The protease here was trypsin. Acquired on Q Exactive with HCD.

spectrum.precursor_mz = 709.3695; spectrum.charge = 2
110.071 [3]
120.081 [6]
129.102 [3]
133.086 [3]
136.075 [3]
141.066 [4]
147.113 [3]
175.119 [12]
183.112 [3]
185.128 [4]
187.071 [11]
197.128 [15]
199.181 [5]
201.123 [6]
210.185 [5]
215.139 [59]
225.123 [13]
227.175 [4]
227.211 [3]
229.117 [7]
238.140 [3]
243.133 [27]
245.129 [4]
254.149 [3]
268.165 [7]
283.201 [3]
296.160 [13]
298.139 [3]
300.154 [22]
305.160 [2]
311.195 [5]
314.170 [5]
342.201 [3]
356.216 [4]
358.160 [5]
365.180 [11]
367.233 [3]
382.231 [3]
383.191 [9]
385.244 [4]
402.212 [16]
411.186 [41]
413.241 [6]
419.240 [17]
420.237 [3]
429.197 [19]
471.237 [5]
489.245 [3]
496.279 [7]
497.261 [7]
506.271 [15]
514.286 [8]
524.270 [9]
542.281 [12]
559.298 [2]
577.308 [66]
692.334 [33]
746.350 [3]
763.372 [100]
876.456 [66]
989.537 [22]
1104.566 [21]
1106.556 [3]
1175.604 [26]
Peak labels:
  763.372 y7
  876.456 y8
  577.308 y5
  215.139 a2
  411.186 b4-H2O
  692.334 y6
  243.133 b2
  1175.604 y11
  989.537 y9
  300.154 int(LAD)
  1104.566 y10
  429.197 b4
  419.240 y3
  402.212 y3-NH3
  506.271 y4
  296.160 b3-H2O
  225.123 b2-H2O
  175.119 y1
  542.281 b5
  187.071 int(AD)
  524.270 b5-H2O
  514.286 a5
  229.117 int(DL)
  120.081 immonium F
  201.123 int(DL-CO)
  413.241 int(LADL)
  199.181 int(LI-CO)
  314.170 b3
  245.129 int(PF)
  227.175 int(LI)
  185.128 int(LA)
  489.245 y4-NH3
  342.201 int(DLI)
  746.350 y7-NH3
  559.298 y5-H2O
  305.160 y2-NH3
Interpretation: ELADLIADASPFR
Certainty: almost certain, 99%
Elemental formula: C63H100N16O21 | Monoisotopic mass: 1416.7249 Da | Precursor error: -0.3 ppm | Bond coverage: 10 of 12 | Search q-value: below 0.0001 | Precursor neutral mass: 1416.724 Da | Order not shown by the fragments: E1-L2, P11-F12